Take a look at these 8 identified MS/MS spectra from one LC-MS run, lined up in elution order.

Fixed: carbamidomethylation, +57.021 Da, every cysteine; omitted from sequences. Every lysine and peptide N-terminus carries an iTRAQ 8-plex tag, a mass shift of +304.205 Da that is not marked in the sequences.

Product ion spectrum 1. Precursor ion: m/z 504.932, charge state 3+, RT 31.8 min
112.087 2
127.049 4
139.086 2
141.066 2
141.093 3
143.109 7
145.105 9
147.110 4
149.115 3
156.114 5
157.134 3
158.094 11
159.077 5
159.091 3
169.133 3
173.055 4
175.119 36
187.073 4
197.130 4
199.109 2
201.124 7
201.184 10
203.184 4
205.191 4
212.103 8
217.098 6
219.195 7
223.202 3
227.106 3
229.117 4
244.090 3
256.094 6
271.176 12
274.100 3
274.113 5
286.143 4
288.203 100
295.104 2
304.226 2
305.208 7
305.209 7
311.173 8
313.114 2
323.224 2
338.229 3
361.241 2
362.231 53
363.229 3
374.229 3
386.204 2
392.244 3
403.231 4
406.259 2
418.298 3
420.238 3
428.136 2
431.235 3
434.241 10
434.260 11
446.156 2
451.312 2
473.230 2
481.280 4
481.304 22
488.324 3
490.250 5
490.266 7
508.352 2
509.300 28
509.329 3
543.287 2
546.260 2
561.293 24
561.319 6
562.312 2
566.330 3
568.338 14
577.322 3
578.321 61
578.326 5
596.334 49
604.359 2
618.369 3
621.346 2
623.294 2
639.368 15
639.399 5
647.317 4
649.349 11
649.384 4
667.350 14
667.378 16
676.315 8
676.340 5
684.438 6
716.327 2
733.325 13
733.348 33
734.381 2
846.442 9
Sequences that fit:
* GFSALGDASDIR (prob. 0.99)
Chemical formula: C58[13C]7H105N18[15N]O22 | Protein: Metalloproteinase inhibitor 1 (TIMP1, A0ABI7W0N2) | Precursor neutral mass: 1511.774 Da | Residues the ladder does not order: none
Fragment assignments: 288.20 = y(2); 362.23 = b(1); 596.33 = b(3); 175.12 = y(1); 733.35 = y(7); 509.30 = b(2); 561.29 = y(5); 481.30 = a(2); 667.38 = b(4); 568.34 = a(3); 271.18 = y(2)-NH3; 649.35 = b(4)-H2O; 158.09 = y(1)-NH3; 846.44 = y(8); 676.32 = y(6); 201.12 = int. DI-CO; 490.27 = y(4); 578.33 = b(3)-H2O; 159.08 = int. SA; 229.12 = int. DI; 173.06 = int. GD; 403.23 = y(3); 187.07 = int. DA; 112.09 = imm R-NH3; 141.07 = int. SA-H2O; 543.29 = y(5)-H2O; 386.20 = y(3)-NH3; 716.33 = y(7)-NH3; 473.23 = y(4)-NH3

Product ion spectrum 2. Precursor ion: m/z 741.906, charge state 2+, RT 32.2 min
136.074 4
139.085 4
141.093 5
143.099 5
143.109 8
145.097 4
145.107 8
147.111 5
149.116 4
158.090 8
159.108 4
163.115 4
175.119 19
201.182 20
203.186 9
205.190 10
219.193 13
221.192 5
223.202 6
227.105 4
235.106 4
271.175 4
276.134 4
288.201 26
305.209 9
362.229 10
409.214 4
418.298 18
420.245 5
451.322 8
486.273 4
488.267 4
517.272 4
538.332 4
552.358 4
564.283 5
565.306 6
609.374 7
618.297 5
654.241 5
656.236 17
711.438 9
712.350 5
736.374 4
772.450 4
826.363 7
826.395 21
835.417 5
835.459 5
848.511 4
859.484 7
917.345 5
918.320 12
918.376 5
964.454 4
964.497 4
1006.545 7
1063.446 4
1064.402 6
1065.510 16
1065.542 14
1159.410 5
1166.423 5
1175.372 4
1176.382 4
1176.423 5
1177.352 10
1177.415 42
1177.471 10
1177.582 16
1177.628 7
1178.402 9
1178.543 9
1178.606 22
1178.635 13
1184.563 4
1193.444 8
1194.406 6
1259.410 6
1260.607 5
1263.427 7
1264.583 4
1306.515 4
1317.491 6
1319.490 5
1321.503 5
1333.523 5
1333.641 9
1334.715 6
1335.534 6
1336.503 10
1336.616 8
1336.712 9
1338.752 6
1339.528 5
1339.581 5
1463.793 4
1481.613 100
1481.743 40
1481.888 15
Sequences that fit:
* ITEVTPESFR (prob. 0.85)
* something else (prob. 0.15)
Chemical formula: C59[13C]7H107N16[15N]O21 | Protein: Collagen type XII alpha 1 chain (COL12A1, A0ABI7XGY5) | Precursor neutral mass: 1481.797 Da | Residues the ladder does not order: T2-E3, P6-E7, S8-F9
Fragment assignments: 175.12 = y(1); 418.30 = b(1); 1065.51 = y(9); 158.09 = y(1)-NH3; 835.42 = y(7); 618.30 = y(5)-NH3; 848.51 = b(5); 736.37 = y(6); 409.21 = y(3)

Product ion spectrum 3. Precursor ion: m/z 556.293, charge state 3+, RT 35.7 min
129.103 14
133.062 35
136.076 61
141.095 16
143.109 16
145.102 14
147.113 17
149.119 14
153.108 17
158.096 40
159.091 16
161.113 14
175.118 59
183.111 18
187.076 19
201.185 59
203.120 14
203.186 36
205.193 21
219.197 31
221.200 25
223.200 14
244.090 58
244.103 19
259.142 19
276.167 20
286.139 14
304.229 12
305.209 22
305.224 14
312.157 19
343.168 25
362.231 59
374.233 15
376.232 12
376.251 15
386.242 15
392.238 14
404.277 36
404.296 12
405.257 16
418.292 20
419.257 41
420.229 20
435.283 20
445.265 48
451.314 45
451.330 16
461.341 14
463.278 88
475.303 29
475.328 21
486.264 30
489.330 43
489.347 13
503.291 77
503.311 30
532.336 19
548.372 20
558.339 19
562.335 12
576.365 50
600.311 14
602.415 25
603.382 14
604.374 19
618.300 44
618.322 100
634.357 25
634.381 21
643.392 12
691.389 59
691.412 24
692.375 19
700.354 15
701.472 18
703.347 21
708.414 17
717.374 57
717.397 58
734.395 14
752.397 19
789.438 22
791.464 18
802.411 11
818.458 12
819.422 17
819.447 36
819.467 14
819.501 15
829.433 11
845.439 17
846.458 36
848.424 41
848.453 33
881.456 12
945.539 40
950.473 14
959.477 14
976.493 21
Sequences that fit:
* GTLDQMVDQVTR (prob. 0.99)
Chemical formula: C62[13C]7H119N20[15N]O24S | Protein: BD-FAE-like domain-containing protein (AFMID, A0ABI7ZWC9) | Precursor neutral mass: 1665.857 Da | Residues the ladder does not order: Q9-V10
Fragment assignments: 618.32 = y(5); 463.28 = b(2); 503.29 = y(4); 175.12 = y(1); 362.23 = b(1); 691.39 = b(4); 717.40 = y(6); 576.37 = b(3); 445.27 = b(2)-H2O; 848.42 = y(7); 819.45 = b(5); 486.26 = y(4)-NH3; 305.21 = cleaved tag; 976.49 = y(8); 276.17 = y(2); 435.28 = a(2); 548.37 = a(3); 259.14 = y(2)-NH3; 700.35 = y(6)-NH3; 600.31 = y(5)-H2O; 802.41 = b(5)-NH3

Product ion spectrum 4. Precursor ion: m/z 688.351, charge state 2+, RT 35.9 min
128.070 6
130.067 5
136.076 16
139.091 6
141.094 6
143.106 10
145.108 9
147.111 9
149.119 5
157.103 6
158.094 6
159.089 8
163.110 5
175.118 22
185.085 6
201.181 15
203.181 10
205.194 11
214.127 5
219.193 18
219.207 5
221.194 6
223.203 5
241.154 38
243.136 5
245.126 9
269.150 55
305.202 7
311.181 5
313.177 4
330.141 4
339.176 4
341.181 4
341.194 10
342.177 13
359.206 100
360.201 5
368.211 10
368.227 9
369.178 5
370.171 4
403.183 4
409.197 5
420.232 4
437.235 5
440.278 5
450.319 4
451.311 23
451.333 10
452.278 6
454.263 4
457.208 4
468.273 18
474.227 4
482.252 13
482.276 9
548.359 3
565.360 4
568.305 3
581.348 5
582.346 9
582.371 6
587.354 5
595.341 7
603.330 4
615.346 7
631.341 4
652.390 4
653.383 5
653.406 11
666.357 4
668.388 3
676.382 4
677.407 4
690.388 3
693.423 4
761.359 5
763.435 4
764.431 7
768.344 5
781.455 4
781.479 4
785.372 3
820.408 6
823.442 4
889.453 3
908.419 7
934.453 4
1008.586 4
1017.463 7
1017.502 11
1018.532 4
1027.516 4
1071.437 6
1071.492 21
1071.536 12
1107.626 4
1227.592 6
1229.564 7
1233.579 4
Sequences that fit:
* YFTWDPSR (prob. 0.98)
Chemical formula: C58[13C]7H90N15[15N]O17 | Protein: Glucosidase II alpha subunit (GANAB, A0ABI8ARR4) | Precursor neutral mass: 1374.687 Da | Residues the ladder does not order: T3-W4, P6-S7
Fragment assignments: 359.21 = y(3); 175.12 = y(1); 468.27 = b(1); 136.08 = imm Y; 342.18 = y(3)-NH3; 1017.50 = b(5); 341.19 = y(3)-H2O; 245.13 = y(2)-NH3; 159.09 = imm W; 908.42 = y(7); 615.35 = b(2); 158.09 = y(1)-NH3; 587.35 = a(2); 761.36 = y(6); 440.28 = a(1); 474.23 = y(4); 457.21 = y(4)-NH3

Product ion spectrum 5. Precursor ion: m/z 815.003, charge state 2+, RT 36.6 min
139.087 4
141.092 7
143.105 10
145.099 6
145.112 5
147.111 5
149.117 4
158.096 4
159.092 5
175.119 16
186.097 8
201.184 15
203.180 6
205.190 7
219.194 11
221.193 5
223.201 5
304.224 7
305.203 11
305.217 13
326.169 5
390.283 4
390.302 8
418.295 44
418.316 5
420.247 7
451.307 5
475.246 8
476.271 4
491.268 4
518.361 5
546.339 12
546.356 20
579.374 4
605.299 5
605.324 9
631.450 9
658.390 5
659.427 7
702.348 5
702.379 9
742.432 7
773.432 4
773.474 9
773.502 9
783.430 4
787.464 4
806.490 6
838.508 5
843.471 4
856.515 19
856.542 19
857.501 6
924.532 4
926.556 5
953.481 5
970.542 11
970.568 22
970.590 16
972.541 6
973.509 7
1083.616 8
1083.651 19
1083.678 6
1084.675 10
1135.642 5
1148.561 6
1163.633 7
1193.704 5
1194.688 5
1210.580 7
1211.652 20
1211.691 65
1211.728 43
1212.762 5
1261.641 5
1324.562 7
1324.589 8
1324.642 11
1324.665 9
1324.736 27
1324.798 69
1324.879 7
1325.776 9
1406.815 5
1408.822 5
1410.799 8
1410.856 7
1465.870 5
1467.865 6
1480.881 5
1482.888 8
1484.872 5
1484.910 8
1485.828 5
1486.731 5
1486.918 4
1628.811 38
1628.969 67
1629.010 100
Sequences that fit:
* IQINPTGTVLLR (prob. 0.90)
Chemical formula: C66[13C]7H129N20[15N]O20 | Protein: Alpha-galactosidase (GLA, A0ABI7Y955) | Precursor neutral mass: 1627.991 Da | Residues the ladder does not order: P5-L11
Fragment assignments: 1324.80 = b(10)-NH3; 1211.69 = b(9)-NH3; 418.30 = b(1); 1211.73 = y(11); 970.57 = y(9); 546.36 = b(2); 856.52 = y(8); 1083.65 = y(10); 175.12 = y(1); 773.47 = b(4); 631.45 = a(3); 390.30 = a(1); 742.43 = y(7)-NH3; 659.43 = b(3); 420.25 = y(8)-NH3++; 806.49 = p-NH3++; 518.36 = a(2); 1194.69 = y(11)-NH3; 1193.70 = y(11)-H2O; 838.51 = y(8)-H2O; 158.10 = y(1)-NH3

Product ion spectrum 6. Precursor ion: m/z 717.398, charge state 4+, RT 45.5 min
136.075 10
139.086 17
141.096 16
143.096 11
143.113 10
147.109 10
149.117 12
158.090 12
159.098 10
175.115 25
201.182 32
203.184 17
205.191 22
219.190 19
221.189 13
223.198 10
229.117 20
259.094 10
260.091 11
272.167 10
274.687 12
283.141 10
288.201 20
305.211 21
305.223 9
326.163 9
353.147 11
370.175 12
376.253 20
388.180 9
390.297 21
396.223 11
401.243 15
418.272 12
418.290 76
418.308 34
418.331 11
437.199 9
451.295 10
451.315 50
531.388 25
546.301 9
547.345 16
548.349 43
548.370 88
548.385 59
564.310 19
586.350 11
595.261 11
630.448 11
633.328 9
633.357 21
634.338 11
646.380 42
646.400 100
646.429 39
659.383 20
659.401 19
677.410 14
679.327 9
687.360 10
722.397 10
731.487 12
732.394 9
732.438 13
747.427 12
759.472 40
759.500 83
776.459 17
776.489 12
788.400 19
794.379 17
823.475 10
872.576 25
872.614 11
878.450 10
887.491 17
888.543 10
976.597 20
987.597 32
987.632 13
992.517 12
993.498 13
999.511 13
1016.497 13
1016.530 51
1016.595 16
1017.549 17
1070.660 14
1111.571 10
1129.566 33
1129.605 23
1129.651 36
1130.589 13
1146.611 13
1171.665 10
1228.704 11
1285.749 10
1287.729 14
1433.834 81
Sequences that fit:
* IIDIIDTTGSGDVNTATVVEPK (prob. 0.99)
Chemical formula: C111[13C]14H212N30[15N]2O43 | Protein: Tripeptidyl-peptidase 2 (TPP2, A0ABI7WPX7) | Precursor neutral mass: 2865.563 Da | Residues the ladder does not order: T7-A16, T17-V18
Fragment assignments: 646.40 = b(3); 548.37 = y(2); 759.50 = b(4); 418.29 = b(1); 451.32 = y(1); 987.60 = b(6); 872.58 = b(5); 531.39 = b(2); 390.30 = a(1); 305.21 = cleaved tag; 976.60 = y(6); 659.40 = y(3)-H2O; 677.41 = y(3); 776.49 = y(4); 274.69 = y(2)++; 1228.70 = b(9)-H2O; 1171.67 = b(8)-H2O; 388.18 = int. NTAT

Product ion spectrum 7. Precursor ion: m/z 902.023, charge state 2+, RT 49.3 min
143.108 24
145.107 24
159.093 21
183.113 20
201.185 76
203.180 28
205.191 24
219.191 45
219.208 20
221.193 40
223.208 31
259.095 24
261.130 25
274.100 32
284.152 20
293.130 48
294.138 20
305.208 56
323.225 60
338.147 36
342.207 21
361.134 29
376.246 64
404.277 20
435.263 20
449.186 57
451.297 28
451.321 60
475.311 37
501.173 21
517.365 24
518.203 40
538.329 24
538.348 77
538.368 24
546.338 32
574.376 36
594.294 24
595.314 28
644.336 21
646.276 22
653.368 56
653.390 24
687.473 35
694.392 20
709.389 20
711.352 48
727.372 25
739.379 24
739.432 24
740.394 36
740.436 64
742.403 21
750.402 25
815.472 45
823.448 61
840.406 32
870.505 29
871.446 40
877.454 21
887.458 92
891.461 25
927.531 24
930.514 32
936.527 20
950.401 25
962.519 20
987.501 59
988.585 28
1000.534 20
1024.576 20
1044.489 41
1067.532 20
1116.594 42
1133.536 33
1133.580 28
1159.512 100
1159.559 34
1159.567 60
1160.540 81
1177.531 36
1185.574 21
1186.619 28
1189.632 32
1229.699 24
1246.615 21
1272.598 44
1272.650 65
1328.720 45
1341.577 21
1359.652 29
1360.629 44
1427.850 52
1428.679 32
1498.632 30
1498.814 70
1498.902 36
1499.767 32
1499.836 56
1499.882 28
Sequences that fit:
* AVVLWDVASGQVVR (prob. 0.90)
Chemical formula: C75[13C]7H135N22[15N]O22 | Protein: WD repeat domain-containing protein 83 (WDR83, A0ABI8AKZ8) | Precursor neutral mass: 1802.031 Da | Residues the ladder does not order: V7-R14
Fragment assignments: 376.25 = b(1); 1328.72 = y(12); 815.47 = y(8); 1116.59 = y(10); 475.31 = b(2); 574.38 = b(3); 687.47 = b(4); 930.51 = y(9); 988.59 = b(6); 159.09 = imm W

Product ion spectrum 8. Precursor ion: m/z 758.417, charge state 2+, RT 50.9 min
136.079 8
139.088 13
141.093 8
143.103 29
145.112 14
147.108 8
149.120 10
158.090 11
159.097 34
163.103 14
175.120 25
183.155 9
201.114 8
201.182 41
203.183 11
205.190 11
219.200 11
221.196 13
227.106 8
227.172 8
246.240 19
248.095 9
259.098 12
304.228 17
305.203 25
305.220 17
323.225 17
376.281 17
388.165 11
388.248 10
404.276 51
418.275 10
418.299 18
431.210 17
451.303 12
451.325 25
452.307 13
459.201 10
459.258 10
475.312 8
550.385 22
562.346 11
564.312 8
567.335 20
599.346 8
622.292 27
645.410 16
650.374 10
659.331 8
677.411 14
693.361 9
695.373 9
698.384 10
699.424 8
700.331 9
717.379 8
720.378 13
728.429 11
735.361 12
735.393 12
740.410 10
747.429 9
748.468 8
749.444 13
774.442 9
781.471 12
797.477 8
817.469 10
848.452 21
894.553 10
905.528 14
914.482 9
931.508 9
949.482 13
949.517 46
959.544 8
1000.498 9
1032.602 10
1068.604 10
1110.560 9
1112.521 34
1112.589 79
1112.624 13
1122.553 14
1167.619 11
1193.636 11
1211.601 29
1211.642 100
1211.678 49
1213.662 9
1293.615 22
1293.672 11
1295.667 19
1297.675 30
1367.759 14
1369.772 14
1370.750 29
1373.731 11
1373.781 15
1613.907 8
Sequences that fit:
* VYTLLSSWSR (prob. 0.99)
Chemical formula: C63[13C]7H110N17[15N]O19 | Protein: Arachidonate 12-lipoxygenase, 12S type (LOC101094304, A0ABI7Z813) | Precursor neutral mass: 1514.819 Da | Residues the ladder does not order: W8-S9
Fragment assignments: 1112.59 = y(9); 404.28 = b(1); 949.52 = y(8); 622.29 = y(5); 175.12 = y(1); 848.45 = y(7); 567.34 = b(2); 431.21 = y(3)-NH3; 376.28 = a(1); 781.47 = b(4); 735.39 = y(6); 158.09 = y(1)-NH3; 894.55 = b(5); 650.37 = b(3)-H2O; 1068.60 = b(7); 931.51 = y(8)-H2O; 717.38 = y(6)-H2O; 136.08 = imm Y

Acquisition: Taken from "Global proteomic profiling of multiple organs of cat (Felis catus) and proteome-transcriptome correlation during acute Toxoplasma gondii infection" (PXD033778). Species sampled: Felis catus. Recorded for this sample: time: 7 days post-infection. The digesting enzyme was trypsin. Recorded on TripleTOF 5600.